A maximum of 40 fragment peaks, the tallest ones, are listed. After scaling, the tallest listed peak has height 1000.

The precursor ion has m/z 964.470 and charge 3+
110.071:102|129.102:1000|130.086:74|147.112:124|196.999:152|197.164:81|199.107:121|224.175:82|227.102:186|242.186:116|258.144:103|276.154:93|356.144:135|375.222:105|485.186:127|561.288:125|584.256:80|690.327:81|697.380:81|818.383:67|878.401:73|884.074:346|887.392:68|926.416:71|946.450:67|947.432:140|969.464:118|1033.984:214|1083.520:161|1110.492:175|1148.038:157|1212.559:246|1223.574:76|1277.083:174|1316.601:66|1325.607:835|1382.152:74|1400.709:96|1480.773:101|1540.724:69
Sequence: KLPEEEVESSRTPWLYEQEGEVEK 99%
Chemical formula: C127H195N31O46
Monoisotopic mass: 2890.3872 Da
Backbone bonds with an ion: 17 of 23
Protein: Pericentriolar material 1 protein (PCM1, Q15154)
Location: 1198-1221
Organism: Homo sapiens
Neutral mass: 2890.388 Da
Assignments:
129.102 y1-H2O
130.086 y1-NH3
147.112 y1
199.107 TP internal
224.175 b2-H2O
227.102 PE internal
242.186 b2
258.144 y2-H2O
276.154 y2
356.144 PEE internal
375.222 y3
485.186 PEEE internal
561.288 y5
584.256 PEEEV internal
690.327 y6
818.383 y7
884.074 y22 3+
947.432 y8
969.464 y16 2+
1033.984 y17 2+
1083.520 y18 2+
1110.492 y9
1148.038 y19 2+
1212.559 y20 2+
1223.574 y10
1277.083 y21 2+
1316.601 y22-H2O 2+
1325.607 y22 2+
1382.152 y23 2+

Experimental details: The sample was obtained from Homo sapiens. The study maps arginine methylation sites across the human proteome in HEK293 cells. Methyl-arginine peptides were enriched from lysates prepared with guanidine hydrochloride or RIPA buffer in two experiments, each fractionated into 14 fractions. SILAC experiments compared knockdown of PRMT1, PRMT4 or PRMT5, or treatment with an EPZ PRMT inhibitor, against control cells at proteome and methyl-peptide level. Sample conditions: strain: HEK293; material: cells; extract: total proteome; method: SILAC labelling; fraction: 07. Proteins were digested with trypsin. Note that fragmentation was by HCD.